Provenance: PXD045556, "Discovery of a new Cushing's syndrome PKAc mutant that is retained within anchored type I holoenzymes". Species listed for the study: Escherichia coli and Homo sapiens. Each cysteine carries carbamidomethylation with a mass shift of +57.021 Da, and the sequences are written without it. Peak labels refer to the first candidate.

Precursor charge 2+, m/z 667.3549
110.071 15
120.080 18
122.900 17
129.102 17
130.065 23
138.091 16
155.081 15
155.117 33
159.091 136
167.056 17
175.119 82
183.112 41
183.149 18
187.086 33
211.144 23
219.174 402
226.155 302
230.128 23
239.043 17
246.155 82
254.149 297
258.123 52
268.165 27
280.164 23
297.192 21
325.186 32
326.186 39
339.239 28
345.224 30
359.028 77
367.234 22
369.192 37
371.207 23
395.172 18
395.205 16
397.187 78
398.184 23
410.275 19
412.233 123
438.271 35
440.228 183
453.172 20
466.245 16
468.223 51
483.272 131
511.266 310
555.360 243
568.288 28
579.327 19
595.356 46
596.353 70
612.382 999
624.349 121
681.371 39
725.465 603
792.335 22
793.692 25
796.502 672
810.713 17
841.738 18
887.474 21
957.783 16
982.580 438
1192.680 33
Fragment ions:
- y1, 175.119
- y2, 246.155
- y3, 345.224
- y5, 555.360
- y6, 612.382
- y7, 725.465
- y8, 796.502
- y9, 982.580
- b2, 239.043
- y6-NH3, 595.356
- b3-H3PO4, 254.149
- b4-H3PO4, 440.228
- b5-H3PO4, 511.266
- b6-H3PO4, 624.349
- b7-H3PO4, 681.371
- GP internal, 155.081
- PL-CO internal, 183.149
- PL internal, 211.144
- WA-CO internal, 230.128
- WA internal, 258.123
- LGP internal, 268.165
- GPLV internal, 367.234
- IWA internal, 371.207
- imm(W), 159.091
ID: AS(ph)IWALGPLVAR
Posterior probability: 0.99
Modified residues: phosphorylation on S2
Elemental formula: C59H97N16O17P
Theoretical neutral mass: 1332.6955 Da
Explained intensity: 69%
Cleavages seen: 9 of 11
Measured neutral mass: 1332.695 Da
Order not shown by the fragments: A1-S2, P8-L9